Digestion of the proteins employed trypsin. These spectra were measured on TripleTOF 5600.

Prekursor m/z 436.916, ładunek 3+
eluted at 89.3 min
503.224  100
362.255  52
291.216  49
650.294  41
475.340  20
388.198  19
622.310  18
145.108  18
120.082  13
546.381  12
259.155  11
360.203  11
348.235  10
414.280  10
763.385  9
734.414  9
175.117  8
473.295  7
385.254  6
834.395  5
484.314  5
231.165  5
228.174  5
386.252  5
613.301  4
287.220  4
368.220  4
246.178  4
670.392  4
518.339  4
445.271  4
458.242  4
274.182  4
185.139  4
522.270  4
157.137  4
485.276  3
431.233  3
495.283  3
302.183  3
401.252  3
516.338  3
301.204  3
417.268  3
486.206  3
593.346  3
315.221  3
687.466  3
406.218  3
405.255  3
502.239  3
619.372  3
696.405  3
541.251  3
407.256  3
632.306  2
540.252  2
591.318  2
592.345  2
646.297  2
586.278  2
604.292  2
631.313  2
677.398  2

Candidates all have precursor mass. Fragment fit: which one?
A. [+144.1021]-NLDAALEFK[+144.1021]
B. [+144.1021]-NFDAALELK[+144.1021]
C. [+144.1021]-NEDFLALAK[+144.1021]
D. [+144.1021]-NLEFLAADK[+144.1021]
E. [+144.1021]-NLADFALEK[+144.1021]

Option C: [+144.1021]-NEDFLALAK[+144.1021]. Series b and y, matched ions: 2 for A, 3 for B, 9 for C, 2 for D and 2 for E.

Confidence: 0.99
Peaks accounted for:
mz,ion
120.082,imm. F
259.155,b1
291.216,y1
360.203,a2
362.255,y2
388.198,b2
475.340,y3
486.206,b3-NH3
503.224,b3
546.381,y4
650.294,b4
763.385,b5